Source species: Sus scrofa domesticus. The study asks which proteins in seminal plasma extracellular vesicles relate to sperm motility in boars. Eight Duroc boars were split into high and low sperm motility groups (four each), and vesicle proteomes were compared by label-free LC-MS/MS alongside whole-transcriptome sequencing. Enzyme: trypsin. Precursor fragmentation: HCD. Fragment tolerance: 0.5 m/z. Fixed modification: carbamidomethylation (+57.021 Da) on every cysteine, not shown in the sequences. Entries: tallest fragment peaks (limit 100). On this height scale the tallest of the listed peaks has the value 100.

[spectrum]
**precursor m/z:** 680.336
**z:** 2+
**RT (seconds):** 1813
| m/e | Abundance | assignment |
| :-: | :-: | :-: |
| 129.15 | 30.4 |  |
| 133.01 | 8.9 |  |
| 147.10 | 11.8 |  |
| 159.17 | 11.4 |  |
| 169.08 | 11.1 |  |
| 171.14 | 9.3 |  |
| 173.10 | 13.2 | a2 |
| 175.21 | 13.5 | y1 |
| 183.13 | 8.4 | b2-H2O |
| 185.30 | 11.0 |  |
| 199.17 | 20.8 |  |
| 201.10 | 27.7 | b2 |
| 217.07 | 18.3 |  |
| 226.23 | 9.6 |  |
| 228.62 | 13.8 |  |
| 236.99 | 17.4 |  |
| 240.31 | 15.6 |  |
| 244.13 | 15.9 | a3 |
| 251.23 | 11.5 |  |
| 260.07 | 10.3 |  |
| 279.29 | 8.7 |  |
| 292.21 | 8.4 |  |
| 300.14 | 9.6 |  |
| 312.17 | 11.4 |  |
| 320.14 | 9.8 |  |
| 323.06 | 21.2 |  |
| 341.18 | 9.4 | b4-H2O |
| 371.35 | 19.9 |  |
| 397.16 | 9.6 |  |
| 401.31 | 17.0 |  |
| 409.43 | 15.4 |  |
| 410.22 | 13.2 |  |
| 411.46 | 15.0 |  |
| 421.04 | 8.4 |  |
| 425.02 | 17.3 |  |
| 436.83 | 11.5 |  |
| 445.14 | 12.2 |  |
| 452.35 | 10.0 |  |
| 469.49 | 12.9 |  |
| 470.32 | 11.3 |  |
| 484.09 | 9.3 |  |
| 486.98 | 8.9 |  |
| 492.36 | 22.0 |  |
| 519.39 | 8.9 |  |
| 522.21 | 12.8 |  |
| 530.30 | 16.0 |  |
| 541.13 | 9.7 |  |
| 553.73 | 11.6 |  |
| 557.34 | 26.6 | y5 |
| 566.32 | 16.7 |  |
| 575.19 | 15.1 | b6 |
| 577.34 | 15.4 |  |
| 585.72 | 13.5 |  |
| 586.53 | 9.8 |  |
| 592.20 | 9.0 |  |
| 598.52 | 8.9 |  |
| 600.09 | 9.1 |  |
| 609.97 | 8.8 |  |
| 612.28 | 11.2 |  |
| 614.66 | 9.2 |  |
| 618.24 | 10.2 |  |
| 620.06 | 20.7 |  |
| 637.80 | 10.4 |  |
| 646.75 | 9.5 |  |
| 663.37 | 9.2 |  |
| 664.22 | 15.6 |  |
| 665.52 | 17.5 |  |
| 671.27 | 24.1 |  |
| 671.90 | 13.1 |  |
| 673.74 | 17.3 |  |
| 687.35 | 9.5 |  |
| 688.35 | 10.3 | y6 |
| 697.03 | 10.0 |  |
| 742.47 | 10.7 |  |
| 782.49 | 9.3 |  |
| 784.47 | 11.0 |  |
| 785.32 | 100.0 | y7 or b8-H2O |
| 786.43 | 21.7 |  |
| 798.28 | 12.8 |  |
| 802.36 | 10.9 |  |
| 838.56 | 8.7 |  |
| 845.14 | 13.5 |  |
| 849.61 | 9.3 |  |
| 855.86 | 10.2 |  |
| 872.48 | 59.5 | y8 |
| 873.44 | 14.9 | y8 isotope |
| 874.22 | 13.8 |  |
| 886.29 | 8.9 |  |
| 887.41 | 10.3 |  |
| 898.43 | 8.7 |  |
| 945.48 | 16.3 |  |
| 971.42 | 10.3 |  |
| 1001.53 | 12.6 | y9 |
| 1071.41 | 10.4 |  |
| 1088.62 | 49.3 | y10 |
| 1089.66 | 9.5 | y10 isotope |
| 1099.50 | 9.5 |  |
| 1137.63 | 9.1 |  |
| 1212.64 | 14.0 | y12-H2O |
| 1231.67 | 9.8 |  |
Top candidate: EAASESPMPTLAR, probability 99%
Calculated monoisotopic mass: 1358.6500 Da
Precursor neutral mass: 1358.657 Da
Specificity: one end was not made by the enzyme
Stretches of unproven order: E1-A2, P9-A12